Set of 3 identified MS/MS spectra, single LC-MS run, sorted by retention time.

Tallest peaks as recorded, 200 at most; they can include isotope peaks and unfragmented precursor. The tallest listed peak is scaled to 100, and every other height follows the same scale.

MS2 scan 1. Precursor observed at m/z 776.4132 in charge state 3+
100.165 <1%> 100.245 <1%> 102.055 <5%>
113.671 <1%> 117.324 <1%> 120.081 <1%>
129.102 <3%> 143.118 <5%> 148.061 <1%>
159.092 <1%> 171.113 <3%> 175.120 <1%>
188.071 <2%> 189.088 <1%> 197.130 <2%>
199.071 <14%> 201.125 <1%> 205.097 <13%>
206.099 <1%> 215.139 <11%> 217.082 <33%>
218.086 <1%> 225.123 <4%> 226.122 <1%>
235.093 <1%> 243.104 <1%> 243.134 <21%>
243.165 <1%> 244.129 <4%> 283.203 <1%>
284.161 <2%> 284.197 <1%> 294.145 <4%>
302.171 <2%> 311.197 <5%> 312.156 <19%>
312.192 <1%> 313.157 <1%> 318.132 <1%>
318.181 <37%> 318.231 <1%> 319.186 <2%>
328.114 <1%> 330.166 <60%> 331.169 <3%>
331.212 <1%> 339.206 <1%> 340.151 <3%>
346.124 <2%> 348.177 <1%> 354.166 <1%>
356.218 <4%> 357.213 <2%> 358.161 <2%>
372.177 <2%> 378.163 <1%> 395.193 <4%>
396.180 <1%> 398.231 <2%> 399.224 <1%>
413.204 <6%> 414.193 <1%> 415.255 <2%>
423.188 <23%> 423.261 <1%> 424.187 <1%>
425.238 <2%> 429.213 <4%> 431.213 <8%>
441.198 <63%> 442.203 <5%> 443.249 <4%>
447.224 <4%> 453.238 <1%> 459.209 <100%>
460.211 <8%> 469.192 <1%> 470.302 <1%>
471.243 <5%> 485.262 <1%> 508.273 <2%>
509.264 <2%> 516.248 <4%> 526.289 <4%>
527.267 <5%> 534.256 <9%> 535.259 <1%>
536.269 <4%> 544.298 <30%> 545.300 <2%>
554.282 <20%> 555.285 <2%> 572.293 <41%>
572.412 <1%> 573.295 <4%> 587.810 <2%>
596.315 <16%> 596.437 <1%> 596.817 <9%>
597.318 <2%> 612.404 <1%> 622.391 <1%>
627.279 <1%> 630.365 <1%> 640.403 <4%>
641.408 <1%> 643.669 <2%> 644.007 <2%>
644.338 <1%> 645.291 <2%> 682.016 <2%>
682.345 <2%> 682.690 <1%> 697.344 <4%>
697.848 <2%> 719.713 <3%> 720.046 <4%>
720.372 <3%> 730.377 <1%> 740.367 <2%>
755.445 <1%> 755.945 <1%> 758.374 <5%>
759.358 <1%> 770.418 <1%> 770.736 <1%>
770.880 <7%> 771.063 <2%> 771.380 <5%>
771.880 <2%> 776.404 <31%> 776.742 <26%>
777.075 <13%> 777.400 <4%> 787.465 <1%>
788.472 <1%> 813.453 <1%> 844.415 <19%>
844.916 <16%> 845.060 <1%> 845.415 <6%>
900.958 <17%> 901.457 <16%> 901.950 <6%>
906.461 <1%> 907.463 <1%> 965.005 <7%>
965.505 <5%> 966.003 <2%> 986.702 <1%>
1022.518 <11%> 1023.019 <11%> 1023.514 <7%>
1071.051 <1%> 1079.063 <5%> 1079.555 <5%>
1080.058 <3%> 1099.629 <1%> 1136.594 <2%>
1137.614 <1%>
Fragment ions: [(175.120, "y1 +R"), (331.212, "y3 +VG"), (596.315, "y10^2+"), (697.344, "y12^2+ +SD"), (770.880, "y13^2+ +F"), (844.415, "y14^2+ +F"), (900.958, "y15^2+ +L"), (965.005, "y16^2+ +K"), (1022.518, "y17^2+ +D"), (682.016, "y17^3+"), (1079.063, "y18^2+ +I"), (719.713, "y18^3+"), (171.113, "b2 +GI"), (284.197, "b3 +I"), (399.224, "b4 +D"), (640.403, "b6 +KL"), (787.465, "b7 +F"), (1136.594, "b10 +FSD"), (622.391, "b6-H2O"), (312.192, "b6-NH3^2+"), (143.118, "a2"), (770.736, "precursor-NH3^3+"), (102.055, "imm E"), (120.081, "imm F"), (596.817, "y10^2+ 13C"), (597.318, "y10^2+ 13C2"), (641.408, "b6 13C"), (682.345, "y17^3+ 13C"), (697.848, "y12^2+ 13C"), (720.046, "y18^3+ 13C"), (771.380, "y13^2+ 13C"), (771.880, "y13^2+ 13C2"), (788.472, "b7 13C"), (844.916, "y14^2+ 13C"), (845.415, "y14^2+ 13C2"), (901.457, "y15^2+ 13C"), (965.505, "y16^2+ 13C"), (966.003, "y16^2+ 13C2"), (1023.019, "y17^2+ 13C"), (1023.514, "y17^2+ 13C2"), (1079.555, "y18^2+ 13C"), (1080.058, "y18^2+ 13C2")]
Possible identities:
  GIIDKLFFSDQRYNLGEVGR (90%)
Precursor error: +4.6 ppm
Protein: DNA-directed RNA polymerase subunit beta (rpoB, F0RA30)
Location: 343-362
Observed mass: 2326.218 Da
Residues the ladder does not order: G1-I2, S9-D10, Q11-E17, V18-G19

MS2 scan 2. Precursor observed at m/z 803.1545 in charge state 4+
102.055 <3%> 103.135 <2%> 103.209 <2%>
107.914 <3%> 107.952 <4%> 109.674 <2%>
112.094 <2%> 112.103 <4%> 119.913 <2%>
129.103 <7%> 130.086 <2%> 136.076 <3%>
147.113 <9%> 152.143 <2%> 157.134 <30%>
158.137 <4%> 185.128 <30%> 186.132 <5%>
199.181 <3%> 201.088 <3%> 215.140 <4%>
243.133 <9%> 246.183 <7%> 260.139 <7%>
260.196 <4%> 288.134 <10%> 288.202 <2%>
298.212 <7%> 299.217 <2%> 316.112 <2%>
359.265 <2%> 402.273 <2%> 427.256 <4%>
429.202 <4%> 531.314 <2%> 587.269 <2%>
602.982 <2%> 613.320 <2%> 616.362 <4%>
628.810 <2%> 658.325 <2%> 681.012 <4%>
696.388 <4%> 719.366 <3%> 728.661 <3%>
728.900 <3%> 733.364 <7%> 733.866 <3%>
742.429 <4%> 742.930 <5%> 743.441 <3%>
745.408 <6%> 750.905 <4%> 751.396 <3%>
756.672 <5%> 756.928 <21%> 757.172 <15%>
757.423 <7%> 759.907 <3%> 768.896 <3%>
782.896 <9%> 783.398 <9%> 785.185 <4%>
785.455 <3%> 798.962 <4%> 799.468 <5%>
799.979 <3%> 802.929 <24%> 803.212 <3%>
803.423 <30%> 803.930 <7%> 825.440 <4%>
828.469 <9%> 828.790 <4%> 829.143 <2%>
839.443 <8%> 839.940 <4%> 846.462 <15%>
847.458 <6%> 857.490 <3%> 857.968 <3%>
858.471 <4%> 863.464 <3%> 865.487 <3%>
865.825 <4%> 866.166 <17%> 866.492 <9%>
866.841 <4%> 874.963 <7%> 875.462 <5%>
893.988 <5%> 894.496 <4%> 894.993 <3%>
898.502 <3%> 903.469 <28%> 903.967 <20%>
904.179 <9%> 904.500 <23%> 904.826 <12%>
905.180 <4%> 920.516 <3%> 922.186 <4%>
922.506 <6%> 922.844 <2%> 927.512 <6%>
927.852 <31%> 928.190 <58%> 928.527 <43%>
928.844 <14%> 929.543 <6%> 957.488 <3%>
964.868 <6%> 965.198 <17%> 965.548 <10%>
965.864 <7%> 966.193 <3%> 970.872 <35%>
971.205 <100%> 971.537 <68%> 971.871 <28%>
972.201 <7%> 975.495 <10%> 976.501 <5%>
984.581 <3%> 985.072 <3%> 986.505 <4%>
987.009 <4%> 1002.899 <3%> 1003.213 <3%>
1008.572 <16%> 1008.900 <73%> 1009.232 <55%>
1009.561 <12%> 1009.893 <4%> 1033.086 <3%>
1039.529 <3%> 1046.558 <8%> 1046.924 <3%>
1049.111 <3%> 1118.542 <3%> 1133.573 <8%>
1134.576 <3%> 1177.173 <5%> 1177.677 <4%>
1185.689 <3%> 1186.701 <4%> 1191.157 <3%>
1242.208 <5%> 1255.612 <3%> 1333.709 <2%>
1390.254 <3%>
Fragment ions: [(147.113, "y1 +K"), (260.196, "y2 +L"), (359.265, "y3 +V"), (616.362, "y5 +EQ"), (745.408, "y6 +E"), (846.462, "y7 +T"), (975.495, "y8 +E"), (1133.573, "y10 +SA"), (1046.558, "y19^2+"), (288.134, "b2 +TW"), (1118.542, "b9"), (733.364, "b12^2+ +HPL"), (782.896, "b13^2+ +V"), (839.443, "b14^2+ +I"), (874.963, "b15^2+ +A"), (903.469, "b16^2+ +G"), (129.103, "y1-H2O"), (130.086, "y1-NH3"), (957.488, "y8-H2O"), (260.139, "a2"), (102.055, "imm E"), (733.866, "b12^2+ 13C"), (783.398, "b13^2+ 13C"), (839.940, "b14^2+ 13C"), (875.462, "b15^2+ 13C"), (903.967, "b16^2+ 13C"), (976.501, "y8 13C"), (1134.576, "y10 13C")]
Possible identities:
  TWLDDMKLDHPLVIAGPC[+71.0371]SAETEEQVLK (90%)
Protein: chorismate mutase (Celly_1986, F0RDP7)
Location: 9-36
Observed mass: 3208.589 Da

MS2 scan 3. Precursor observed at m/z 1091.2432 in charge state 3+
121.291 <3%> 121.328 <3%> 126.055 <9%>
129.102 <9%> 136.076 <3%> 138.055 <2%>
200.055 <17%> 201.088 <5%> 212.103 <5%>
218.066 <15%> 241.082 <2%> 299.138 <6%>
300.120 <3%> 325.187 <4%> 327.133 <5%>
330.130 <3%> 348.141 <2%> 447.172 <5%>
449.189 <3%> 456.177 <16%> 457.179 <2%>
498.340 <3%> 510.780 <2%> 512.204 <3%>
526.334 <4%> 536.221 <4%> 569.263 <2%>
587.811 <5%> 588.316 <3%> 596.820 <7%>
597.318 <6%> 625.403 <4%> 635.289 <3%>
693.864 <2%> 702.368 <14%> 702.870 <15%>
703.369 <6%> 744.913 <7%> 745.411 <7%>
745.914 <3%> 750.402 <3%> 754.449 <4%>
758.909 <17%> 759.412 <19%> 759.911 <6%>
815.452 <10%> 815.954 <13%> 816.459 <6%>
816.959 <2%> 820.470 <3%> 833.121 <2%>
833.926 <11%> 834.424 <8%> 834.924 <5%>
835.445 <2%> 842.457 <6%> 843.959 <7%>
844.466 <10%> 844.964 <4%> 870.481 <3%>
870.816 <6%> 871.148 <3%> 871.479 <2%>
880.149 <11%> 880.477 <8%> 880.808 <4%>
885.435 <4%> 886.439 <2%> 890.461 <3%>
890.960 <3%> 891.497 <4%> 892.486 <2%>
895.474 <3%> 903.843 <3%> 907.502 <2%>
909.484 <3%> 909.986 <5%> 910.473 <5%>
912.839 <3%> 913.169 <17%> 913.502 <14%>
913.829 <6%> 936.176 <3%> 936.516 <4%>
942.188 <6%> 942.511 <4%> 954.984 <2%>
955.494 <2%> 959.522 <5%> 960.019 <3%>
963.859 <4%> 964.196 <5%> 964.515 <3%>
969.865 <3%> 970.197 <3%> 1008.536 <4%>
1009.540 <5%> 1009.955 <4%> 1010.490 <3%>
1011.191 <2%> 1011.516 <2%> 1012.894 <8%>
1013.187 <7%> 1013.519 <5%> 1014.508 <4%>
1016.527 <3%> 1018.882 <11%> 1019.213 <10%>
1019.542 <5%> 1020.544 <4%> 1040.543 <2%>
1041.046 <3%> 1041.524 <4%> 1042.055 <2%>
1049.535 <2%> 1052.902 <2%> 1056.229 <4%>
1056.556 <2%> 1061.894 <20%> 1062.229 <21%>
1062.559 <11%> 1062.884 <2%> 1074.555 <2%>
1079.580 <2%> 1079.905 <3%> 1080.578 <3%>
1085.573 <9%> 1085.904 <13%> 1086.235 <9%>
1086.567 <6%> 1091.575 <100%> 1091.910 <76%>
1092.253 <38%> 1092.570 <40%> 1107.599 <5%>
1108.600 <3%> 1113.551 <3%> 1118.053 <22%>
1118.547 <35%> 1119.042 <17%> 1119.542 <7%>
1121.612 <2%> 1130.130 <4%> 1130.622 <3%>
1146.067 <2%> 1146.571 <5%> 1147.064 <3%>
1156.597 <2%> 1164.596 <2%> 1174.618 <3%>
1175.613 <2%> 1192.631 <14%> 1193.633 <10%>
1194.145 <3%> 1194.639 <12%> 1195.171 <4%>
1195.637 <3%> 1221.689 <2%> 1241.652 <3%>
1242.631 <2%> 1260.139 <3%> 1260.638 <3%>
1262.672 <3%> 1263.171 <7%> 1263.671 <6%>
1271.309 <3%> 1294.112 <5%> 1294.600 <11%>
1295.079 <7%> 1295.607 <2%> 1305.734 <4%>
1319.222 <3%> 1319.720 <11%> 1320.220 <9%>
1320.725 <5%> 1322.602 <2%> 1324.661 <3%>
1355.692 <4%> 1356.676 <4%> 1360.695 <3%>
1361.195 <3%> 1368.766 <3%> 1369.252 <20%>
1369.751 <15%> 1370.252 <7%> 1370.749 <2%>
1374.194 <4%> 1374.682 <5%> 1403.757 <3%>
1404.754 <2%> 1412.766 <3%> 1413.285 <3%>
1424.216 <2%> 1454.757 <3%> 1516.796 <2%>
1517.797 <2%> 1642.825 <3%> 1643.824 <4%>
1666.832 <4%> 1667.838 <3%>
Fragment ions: [(348.141, "y3 +EEA"), (449.189, "y4 +T"), (536.221, "y5 +S"), (635.289, "y6 +V"), (885.435, "y8 +HL"), (1113.551, "y10 +VE"), (1241.652, "y11 +K"), (1355.692, "y12 +N"), (1454.757, "y13 +V"), (1642.825, "y15 +GM"), (1040.543, "y19^2+"), (526.334, "b5"), (625.403, "b6 +V"), (754.449, "b7 +E"), (891.497, "b8 +H"), (510.780, "b9^2+ +E"), (1192.631, "b11 +AT"), (596.820, "b11^2+"), (702.368, "b13^2+ +PN"), (1516.796, "b14 +I"), (758.909, "b14^2+"), (815.452, "b15^2+ +L"), (843.959, "b16^2+ +G"), (909.484, "b17^2+ +M"), (1262.672, "b23^2+"), (1319.222, "b24^2+ +L"), (1368.766, "b25^2+ +V"), (201.088, "y2-H2O"), (330.130, "y3-H2O"), (1074.555, "b10-NH3"), (1174.618, "b11-H2O"), (587.811, "b11-H2O^2+"), (693.864, "b13-NH3^2+"), (750.402, "b14-NH3^2+"), (835.445, "b16-NH3^2+"), (1403.757, "b26-NH3^2+"), (498.340, "a5"), (1085.573, "precursor-NH3^3+"), (325.187, "PNI internal"), (447.172, "STEE internal"), (588.316, "b11-H2O^2+ 13C"), (597.318, "b11^2+ 13C"), (702.870, "b13^2+ 13C"), (703.369, "b13^2+ 13C2"), (759.412, "b14^2+ 13C"), (759.911, "b14^2+ 13C2"), (815.954, "b15^2+ 13C"), (816.459, "b15^2+ 13C2"), (816.959, "b15^2+ 13C3"), (844.466, "b16^2+ 13C"), (844.964, "b16^2+ 13C2"), (886.439, "y8 13C"), (909.986, "b17^2+ 13C"), (1041.046, "y19^2+ 13C"), (1085.904, "precursor-NH3^3+ 13C"), (1086.235, "precursor-NH3^3+ 13C2"), (1086.567, "precursor-NH3^3+ 13C3"), (1175.613, "b11-H2O 13C"), (1193.633, "b11 13C"), (1194.639, "b11 13C2"), (1195.637, "b11 13C3"), (1263.171, "b23^2+ 13C"), (1263.671, "b23^2+ 13C2"), (1517.797, "b14 13C"), (1643.824, "y15 13C")]
Possible identities:
  KIGQVVEHEATPNILGMVNKVEHLVSTEEA (99%)
Precursor error: +4.9 ppm
Protein: Large ribosomal subunit protein uL30 (rpmD, F0RF10)
Location: 30-59
Observed mass: 3270.708 Da
Residues the ladder does not order: K1-V5, A10-T11, P12-N13, V21-E22, E28-A30

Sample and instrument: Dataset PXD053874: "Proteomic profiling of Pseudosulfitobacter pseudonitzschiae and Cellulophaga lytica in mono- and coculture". The study covers Cellulophaga lytica and Pseudosulfitobacter pseudonitzschiae. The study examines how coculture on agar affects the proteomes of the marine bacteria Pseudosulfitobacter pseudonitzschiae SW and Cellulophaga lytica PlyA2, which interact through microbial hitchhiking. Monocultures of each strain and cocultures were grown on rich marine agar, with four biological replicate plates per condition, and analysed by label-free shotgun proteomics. Recorded for this sample: material: cells from agar colonies; medium: RMAR agar (1.2% agar). Digestion was done with trypsin. Fragmentation was carried out by HCD, with Orbitrap Exploris 480 as the instrument.